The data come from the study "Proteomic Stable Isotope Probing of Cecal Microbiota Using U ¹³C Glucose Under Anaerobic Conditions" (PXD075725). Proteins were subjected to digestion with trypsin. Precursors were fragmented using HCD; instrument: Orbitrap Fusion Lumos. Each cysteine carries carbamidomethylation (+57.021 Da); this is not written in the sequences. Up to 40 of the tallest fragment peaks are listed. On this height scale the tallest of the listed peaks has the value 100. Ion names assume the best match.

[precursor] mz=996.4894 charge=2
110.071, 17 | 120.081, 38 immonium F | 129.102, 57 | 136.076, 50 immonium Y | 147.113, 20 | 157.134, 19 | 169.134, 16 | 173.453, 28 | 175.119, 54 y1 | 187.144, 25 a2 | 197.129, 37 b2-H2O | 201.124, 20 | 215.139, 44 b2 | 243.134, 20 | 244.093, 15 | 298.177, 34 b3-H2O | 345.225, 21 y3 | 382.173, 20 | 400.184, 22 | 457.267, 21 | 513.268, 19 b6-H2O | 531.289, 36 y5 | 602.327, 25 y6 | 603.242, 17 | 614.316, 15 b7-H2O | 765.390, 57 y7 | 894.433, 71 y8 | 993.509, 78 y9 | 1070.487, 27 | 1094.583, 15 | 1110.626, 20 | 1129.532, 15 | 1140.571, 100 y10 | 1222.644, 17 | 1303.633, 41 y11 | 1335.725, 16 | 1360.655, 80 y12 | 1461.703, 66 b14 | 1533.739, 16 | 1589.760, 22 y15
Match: LTTSGATGYFVEYAGEAVR (prob. 99%)
Chemical formula: C89H134N22O30; Calculated monoisotopic mass: 1990.9636 Da; Precursor mass error: +0.3 ppm; Cleavages seen: 12 of 18; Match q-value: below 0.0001; Order taken from the database: L1-T2, T3-S4, G5-T7, G15-E16, A17-V18